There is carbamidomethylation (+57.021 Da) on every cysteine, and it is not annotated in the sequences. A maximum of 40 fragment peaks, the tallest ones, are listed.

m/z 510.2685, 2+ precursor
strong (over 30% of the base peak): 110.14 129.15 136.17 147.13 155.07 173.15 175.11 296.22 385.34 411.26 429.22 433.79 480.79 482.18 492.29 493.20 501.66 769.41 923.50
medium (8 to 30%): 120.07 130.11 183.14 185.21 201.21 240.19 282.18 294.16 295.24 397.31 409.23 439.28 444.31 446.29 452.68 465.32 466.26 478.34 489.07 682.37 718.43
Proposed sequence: [Delta:H(2)C(2)]-RGIEEAYR, leaning
Ions assigned:
- 136.17: imm. Y
- 155.07: a1
- 175.11: y1
- 183.14: b1
- 240.19: b2
- 409.23: y3
- 465.32: b4-NH3
- 482.18: b4
- 501.66: p-H2O²⁺
- 682.37: b6

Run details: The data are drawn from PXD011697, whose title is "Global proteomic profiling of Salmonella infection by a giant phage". The sample material stems from Salmonella phage SPN3US. The sample: material: cells; medium: M9CA medium with glucose. Proteolysis: trypsin. Tandem mass spectra were obtained on Orbitrap Fusion Lumos. The fragment scans are low resolution (about ±0.5 m/z).